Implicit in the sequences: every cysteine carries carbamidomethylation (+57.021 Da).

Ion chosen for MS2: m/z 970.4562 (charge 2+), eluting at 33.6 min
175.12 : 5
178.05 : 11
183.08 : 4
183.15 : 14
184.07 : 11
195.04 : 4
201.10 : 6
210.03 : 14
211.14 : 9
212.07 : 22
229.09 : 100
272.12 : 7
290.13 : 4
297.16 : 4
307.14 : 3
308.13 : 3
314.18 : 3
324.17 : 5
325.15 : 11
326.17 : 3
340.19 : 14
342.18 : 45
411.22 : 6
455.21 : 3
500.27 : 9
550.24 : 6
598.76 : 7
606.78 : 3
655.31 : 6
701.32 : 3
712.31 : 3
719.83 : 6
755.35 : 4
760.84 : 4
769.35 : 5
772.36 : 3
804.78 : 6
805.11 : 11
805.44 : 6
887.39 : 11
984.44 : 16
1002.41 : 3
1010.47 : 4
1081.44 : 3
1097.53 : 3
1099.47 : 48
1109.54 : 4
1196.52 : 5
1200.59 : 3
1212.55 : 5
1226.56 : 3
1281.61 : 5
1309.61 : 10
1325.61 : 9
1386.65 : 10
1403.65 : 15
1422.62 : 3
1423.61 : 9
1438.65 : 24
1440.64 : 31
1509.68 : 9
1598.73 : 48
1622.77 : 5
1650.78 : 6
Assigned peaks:
290.13 → y3
500.27 → y5
1200.59 → y11
1386.65 → y13
1598.73 → y15
229.09 → b2
342.18 → b3
1010.47 → b9
1109.54 → b10
1325.61 → b12
1440.64 → b13
769.35 → b14²⁺
1650.78 → b15
272.12 → y3-H2O
712.31 → y7-H2O
212.07 → b2-NH3
324.17 → b3-H2O
325.15 → b3-NH3
1422.62 → b13-H2O
1423.61 → b13-NH3
760.84 → b14-NH3²⁺
201.10 → a2
314.18 → a3
1622.77 → a15
183.15 → internal LP-CO
211.14 → internal LP
326.17 → internal LPD
340.19 → internal PIE
411.22 → internal PIEA
455.21 → internal DPIE
Rank 1: NNLPDGENRVTDDPIEAA
ID confidence: very strong, 99%
Error: +3.1 ppm | Explained intensity: 59% | Cleavages seen: 10 of 17 | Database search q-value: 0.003 | Measured neutral mass: 1938.898 Da | Termini: one end was not made by the enzyme | Order taken from the database: P4-D5, G6-E7, N8-R9, T11-D12, E16-A18

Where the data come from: The sample material stems from Candidatus Nitrospira inopinata. Digestion was done with trypsin. Instrument and fragmentation method: Q Exactive HF, HCD.